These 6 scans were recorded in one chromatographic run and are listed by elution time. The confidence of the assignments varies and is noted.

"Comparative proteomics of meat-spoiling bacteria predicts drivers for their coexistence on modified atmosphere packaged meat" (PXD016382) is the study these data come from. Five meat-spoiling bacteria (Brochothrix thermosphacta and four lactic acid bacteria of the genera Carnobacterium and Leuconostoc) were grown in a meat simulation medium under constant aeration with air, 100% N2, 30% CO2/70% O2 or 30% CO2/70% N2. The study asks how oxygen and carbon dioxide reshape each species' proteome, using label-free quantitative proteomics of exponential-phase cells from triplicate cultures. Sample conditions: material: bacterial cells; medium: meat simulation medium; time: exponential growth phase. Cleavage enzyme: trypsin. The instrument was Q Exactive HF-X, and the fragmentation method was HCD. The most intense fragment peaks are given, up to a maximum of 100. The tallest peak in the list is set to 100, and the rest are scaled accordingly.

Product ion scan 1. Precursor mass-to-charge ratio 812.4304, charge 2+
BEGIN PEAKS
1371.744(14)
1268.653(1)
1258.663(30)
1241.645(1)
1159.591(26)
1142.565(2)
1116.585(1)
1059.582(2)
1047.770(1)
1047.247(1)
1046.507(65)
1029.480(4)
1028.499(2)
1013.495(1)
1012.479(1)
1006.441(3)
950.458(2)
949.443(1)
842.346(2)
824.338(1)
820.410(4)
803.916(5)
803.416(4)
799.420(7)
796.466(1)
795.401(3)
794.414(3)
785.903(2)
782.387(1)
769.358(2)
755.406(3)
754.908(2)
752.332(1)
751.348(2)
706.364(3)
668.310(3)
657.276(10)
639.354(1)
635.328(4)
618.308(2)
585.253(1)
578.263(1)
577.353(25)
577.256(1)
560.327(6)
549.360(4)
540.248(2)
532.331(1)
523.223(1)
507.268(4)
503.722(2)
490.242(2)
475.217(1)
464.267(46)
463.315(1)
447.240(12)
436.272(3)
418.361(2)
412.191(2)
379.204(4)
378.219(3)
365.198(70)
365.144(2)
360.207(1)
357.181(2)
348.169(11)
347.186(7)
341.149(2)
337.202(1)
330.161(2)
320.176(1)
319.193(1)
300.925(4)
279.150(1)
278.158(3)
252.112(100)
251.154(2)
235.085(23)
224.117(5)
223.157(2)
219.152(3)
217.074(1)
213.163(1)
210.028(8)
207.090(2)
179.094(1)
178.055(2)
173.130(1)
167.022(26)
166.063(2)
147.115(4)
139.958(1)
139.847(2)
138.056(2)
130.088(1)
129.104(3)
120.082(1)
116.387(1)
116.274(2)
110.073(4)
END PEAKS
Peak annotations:
147.115 y1 +K
278.158 y2 +M
379.204 y3 +T
507.268 y4 +Q
635.328 y5 +Q
706.364 y6 +A
820.410 y7 +N
949.443 y8 +E
1046.507 y9 +P
1159.591 y10 +L
1258.663 y11 +V
1371.744 y12 +I
754.908 y13++ +H
252.112 b2 +NH
365.198 b3 +I
464.267 b4 +V
577.353 b5 +L
1116.585 b10
129.104 y1-H2O
130.088 y1-NH3
490.242 y4-NH3
1028.499 y9-H2O
1029.480 y9-NH3
1142.565 y10-NH3
1241.645 y11-NH3
235.085 b2-NH3
347.186 b3-H2O
348.169 b3-NH3
447.240 b4-NH3
560.327 b5-NH3
224.117 a2
337.202 a3
436.272 a4
549.360 a5
803.416 prec-NH3++
213.163 IV internal
223.157 HI-CO internal
251.154 HI internal
341.149 PEN internal
540.248 PENAQ internal
668.310 PENAQQ internal
110.073 immonium H
755.406 y13++ 13C
803.916 prec-NH3++ 13C
Candidate peptides:
1. NHIVLPENAQQTMK via the M+1 peak - 99%

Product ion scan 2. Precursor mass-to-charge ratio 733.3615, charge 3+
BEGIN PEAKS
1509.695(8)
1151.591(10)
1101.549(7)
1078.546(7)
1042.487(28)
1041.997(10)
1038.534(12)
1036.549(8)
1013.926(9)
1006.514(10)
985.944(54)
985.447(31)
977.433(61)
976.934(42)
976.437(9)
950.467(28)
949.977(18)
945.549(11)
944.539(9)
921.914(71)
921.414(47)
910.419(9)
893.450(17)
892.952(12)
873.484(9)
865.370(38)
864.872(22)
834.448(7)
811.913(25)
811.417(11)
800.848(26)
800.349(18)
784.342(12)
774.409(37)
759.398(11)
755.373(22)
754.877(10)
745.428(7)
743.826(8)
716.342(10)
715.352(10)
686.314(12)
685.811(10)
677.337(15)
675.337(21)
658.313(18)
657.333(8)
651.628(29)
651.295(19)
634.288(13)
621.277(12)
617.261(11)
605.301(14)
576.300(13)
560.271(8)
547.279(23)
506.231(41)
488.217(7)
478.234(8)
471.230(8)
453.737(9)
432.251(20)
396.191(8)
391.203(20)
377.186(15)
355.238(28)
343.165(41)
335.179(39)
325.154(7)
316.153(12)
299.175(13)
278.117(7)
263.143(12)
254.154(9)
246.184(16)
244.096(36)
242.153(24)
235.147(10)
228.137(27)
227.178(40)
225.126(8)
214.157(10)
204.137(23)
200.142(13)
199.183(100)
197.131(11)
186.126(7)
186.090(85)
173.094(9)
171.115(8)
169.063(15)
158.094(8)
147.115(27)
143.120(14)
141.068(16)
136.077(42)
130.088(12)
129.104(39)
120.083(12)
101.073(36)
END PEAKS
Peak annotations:
147.115 y1 +K
204.137 y2 +G
335.179 y3 +M
621.277 y6 +NGD
784.342 y7 +Y
685.811 y12++
800.349 y14++ +ND
864.872 y15++ +E
921.414 y16++ +L
985.447 y17++ +Q
1041.997 y18++ +L
227.178 b2 +IL
355.238 b3 +Q
657.333 b11++
129.104 y1-H2O
130.088 y1-NH3
186.126 y2-H2O
976.437 y17-H2O++
976.934 y17-NH3++
199.183 a2
377.186 VYN internal
488.217 DSER internal
101.073 immonium Q
136.077 immonium Y
686.314 y12++ 13C
800.848 y14++ 13C
865.370 y15++ 13C
921.914 y16++ 13C
977.433 y17-NH3++ 13C
985.944 y17++ 13C
Candidate peptides:
1. ILQLENDSERDVYNGDMGK via the M+2 peak - 99%

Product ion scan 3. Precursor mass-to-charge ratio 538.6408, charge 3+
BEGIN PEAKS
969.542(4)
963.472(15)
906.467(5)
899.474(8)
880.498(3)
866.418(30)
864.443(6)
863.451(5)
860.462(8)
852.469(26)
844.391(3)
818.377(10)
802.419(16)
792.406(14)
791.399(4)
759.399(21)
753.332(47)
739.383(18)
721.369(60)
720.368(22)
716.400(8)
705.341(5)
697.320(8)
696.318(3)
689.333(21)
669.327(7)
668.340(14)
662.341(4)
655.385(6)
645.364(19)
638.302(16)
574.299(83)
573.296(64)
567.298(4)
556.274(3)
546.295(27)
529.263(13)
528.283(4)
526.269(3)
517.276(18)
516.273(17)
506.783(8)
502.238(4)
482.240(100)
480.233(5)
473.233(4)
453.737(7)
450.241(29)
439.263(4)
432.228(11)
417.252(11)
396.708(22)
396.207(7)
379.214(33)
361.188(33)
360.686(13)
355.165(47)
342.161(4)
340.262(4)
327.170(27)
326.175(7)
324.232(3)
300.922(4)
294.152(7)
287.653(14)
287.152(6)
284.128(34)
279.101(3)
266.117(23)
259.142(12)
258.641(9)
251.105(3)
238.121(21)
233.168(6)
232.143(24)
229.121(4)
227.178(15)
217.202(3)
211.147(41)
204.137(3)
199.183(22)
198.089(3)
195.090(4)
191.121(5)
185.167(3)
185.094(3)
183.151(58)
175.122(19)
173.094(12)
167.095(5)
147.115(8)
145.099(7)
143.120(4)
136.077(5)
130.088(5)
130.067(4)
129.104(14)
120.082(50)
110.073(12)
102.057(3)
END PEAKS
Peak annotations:
175.122 y1 +R
417.252 y3 +IE
546.295 y4 +E
645.364 y5 +V
716.400 y6 +A
860.462 y8 +GS
655.385 b6
969.542 b10
528.283 y4-H2O
529.263 y4-NH3
233.168 b4-H2O++
880.498 b9-H2O
102.057 immonium E
Candidate peptides:
1. KIQIN[Deamidated]GVGSAVEIER - 75%
2. other - 25%

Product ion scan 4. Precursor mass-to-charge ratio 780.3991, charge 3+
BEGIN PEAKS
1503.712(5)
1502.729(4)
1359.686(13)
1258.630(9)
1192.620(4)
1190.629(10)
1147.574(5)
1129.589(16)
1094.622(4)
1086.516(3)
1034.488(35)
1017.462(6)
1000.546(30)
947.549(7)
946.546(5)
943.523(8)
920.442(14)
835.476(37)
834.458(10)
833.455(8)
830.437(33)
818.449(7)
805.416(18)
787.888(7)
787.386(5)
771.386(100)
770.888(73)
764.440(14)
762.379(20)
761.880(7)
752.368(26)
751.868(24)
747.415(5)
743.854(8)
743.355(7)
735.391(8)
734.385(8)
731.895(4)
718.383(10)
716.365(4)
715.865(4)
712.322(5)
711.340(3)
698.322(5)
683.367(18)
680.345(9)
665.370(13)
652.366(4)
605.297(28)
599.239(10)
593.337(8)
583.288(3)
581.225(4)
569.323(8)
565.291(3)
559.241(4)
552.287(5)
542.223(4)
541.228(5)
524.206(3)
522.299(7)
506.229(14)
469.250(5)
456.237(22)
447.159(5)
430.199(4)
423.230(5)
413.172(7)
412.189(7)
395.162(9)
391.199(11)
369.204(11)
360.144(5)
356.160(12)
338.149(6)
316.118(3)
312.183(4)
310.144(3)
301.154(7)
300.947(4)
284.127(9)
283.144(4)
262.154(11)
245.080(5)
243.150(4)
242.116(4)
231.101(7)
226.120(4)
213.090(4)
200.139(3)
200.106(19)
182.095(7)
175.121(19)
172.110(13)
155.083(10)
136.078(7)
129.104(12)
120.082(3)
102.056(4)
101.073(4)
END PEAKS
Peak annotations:
175.121 y1 +R
262.154 y2 +S
391.199 y3 +E
506.229 y4 +D
605.297 y5 +V
718.383 y6 +I
805.416 y7 +S
920.442 y8 +D
1034.488 y9 +N
1147.574 y10 +I
1502.729 y14
751.868 y14++
787.386 y15++ +A
243.150 b2 +KN
552.287 b5 +PPD
665.370 b6 +I
764.440 b7 +V
835.476 b8 +A
1190.629 b12
652.366 b13++ +I
1017.462 y9-NH3
565.291 y10-H2O++
743.355 y14-NH3++
226.120 b2-NH3
747.415 b7-NH3
818.449 b8-NH3
242.116 PGS internal
310.144 PPD internal
356.160 PGSN internal
423.230 PPDI internal
430.199 INDS internal
469.250 PGSNI internal
522.299 PPDIV internal
583.288 PGSNIN internal
593.337 PPDIVA internal
102.056 immonium E
743.854 y14-NH3++ 13C
752.368 y14++ 13C
787.888 y15++ 13C
Candidate peptides:
1. KNPPDIVAPGSNINDSIVDESR via the M+2 peak - 85%
2. other - 15%

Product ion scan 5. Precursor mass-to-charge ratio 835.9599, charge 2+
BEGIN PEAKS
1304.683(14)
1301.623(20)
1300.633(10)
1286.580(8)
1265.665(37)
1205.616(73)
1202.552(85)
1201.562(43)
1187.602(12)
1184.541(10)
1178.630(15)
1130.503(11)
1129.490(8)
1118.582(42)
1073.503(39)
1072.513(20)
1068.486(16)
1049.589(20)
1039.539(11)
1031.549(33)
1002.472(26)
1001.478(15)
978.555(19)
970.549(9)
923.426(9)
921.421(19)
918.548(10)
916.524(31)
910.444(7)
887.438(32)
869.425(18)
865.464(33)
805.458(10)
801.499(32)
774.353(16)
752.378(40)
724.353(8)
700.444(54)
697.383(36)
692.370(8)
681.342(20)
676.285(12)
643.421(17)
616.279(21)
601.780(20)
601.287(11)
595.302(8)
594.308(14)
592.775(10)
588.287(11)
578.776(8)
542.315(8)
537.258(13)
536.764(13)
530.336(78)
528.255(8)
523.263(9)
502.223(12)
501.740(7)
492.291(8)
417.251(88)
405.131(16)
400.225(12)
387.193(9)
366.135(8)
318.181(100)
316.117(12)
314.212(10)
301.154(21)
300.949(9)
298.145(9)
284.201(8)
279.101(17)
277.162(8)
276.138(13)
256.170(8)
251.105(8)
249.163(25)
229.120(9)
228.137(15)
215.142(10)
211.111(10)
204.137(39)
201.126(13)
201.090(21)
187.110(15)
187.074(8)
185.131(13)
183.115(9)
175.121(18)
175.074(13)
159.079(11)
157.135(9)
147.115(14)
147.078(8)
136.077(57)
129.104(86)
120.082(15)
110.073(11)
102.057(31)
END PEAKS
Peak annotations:
175.121 y1 +R
594.308 y5
681.342 y6 +S
752.378 y7 +A
865.464 y8 +L
978.555 y9 +L
1049.589 y10 +A
1178.630 y11 +E
1265.665 y12 +S
697.383 y13++ +K
277.162 b2 +YL
492.291 b4 +KS
692.370 b6 +EA
805.458 b7 +L
918.548 b8 +L
249.163 a2
102.057 immonium E
120.082 immonium F
136.077 immonium Y
Candidate peptides:
1. YLKSEALLASTGFNR via the M+1 peak - 99%

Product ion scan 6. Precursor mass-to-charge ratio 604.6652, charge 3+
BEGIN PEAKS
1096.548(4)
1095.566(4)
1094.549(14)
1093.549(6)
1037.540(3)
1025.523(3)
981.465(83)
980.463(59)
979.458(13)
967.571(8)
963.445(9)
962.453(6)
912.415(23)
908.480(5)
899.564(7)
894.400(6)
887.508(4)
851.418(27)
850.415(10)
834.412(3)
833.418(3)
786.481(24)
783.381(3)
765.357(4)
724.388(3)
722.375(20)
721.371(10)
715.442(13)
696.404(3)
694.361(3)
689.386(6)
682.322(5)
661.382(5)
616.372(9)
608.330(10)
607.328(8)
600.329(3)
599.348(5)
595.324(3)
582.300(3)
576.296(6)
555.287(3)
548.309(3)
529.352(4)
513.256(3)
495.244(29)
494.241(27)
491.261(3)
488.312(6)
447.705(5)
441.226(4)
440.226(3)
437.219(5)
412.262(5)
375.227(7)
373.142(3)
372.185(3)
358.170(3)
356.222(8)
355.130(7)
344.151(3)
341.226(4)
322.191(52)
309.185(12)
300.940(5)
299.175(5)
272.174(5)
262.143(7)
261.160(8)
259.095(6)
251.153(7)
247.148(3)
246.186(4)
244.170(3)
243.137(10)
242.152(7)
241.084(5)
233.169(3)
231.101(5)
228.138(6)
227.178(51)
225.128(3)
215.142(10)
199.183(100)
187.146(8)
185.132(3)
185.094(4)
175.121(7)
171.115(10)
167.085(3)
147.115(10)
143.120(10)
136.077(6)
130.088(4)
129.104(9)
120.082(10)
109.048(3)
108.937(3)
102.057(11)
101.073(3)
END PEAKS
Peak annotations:
147.115 y1 +K
262.143 y2 +D
375.227 y3 +I
488.312 y4 +L
616.372 y5 +Q
715.442 y6 +V
786.481 y7 +A
899.564 y8 +I
251.153 b2 +LH
682.322 b6
912.415 b8 +TE
513.256 b9++ +I
1096.548 b10 +A
129.104 y1-H2O
130.088 y1-NH3
599.348 y5-NH3
765.357 b7-H2O
894.400 b8-H2O
447.705 b8-H2O++
101.073 immonium Q
102.057 immonium E
Candidate peptides:
1. LHSQTDTEIAVQLIDK via the M+1 peak - 90%